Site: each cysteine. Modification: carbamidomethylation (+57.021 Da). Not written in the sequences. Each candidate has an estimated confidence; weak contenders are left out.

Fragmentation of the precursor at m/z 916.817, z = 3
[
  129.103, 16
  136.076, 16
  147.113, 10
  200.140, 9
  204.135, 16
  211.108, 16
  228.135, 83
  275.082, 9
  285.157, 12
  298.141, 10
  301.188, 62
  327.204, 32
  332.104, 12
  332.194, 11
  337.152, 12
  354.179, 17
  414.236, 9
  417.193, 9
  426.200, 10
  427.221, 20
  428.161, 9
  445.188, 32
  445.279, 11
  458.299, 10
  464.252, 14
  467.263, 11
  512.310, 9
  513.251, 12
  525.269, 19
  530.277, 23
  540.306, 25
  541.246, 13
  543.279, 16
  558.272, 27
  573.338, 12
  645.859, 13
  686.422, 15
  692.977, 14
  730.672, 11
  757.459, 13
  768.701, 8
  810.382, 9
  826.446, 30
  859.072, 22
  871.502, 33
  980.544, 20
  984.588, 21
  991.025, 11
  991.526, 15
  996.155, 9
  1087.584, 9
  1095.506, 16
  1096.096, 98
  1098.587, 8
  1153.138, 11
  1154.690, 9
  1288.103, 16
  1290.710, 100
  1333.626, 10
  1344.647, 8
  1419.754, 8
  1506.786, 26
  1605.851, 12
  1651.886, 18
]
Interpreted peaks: 147.113 (y1); 204.135 (y2); 301.188 (y3); 464.252 (y4); 1651.886 (y15); 826.446 (y15++); 991.025 (y18++); 1096.096 (y20++); 285.157 (b3); 445.188 (b4); 558.272 (b5); 129.103 (y1-H2O); 1087.584 (y20-NH3++); 428.161 (b4-NH3); 541.246 (b5-NH3); 417.193 (a4); 530.277 (a5); 332.104 (internal GNC); 427.221 (internal PLES); 540.306 (internal PLESI); 136.076 (imm. Y); 991.526 (y18++ isotope)
First choice: IGNCLPLESIPVGTQVHNIELYPGK
Match confidence: 85%
Not ruled out: something unlisted (15%)
Molecular formula: C123H198N32O37S; Explained intensity: 41%; Observed mass: 2747.429 Da; Stretches of unproven order: I1-N3, P6-L7, E8-I10, P11-L21

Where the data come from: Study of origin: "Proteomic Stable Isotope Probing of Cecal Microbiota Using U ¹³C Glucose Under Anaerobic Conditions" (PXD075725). Conditions of this sample: organism: mouse cecal microbiota; treatment: 100% U-13C glucose labelling; medium: deoxygenated M9 medium with 0.3 g/L sodium thioglycolate; setting: anaerobic incubation. The proteins underwent trypsin digestion. The fragmentation method was HCD, and the measurements were made on Orbitrap Fusion Lumos.